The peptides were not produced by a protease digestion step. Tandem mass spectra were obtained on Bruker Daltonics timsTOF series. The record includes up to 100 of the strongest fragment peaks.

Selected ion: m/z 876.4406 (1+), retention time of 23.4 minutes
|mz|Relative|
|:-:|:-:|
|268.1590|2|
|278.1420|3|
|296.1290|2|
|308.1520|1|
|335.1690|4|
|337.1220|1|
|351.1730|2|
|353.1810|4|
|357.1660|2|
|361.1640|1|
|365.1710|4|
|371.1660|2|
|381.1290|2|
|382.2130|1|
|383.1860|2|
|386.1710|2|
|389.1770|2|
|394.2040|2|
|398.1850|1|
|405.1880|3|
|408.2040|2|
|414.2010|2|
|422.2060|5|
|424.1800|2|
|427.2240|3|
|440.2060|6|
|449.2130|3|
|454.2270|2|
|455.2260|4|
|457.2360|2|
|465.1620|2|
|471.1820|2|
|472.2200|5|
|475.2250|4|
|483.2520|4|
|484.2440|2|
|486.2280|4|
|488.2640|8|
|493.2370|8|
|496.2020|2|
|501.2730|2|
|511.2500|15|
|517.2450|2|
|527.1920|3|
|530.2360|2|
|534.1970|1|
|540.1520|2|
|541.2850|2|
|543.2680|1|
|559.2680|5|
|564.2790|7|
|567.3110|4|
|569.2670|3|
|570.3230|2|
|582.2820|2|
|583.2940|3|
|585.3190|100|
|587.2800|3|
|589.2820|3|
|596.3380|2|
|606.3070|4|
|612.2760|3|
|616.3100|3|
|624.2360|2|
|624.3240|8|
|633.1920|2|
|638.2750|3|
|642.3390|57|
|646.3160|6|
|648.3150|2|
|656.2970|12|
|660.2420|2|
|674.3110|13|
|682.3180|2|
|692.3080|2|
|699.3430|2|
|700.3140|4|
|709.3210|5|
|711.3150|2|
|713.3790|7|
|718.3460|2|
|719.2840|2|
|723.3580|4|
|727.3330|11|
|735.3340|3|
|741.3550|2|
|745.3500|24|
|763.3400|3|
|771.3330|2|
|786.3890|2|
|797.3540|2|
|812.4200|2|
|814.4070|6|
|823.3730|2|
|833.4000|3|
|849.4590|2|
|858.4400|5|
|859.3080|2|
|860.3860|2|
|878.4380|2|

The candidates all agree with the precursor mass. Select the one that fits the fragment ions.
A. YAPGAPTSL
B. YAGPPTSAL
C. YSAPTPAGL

The answer is B. Per candidate, the matched b and y ions number 5 for A, 9 for B and 2 for C.

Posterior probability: 0.99
Explained peaks:
y5: 488.2640
y6: 585.3190
y7: 642.3390
y8: 713.3790
b4: 389.1770
b5: 486.2280
b6: 587.2800
b7: 674.3110
b8: 745.3500
y6-18: 567.3110
y7-18: 624.3240
b4-18: 371.1660
b6-18: 569.2670
b7-18: 656.2970
b8-18: 727.3330
a7: 646.3160
parent-18: 858.4400
GPPT internal: 353.1810
PPTS internal: 383.1860
PPTSA internal: 454.2270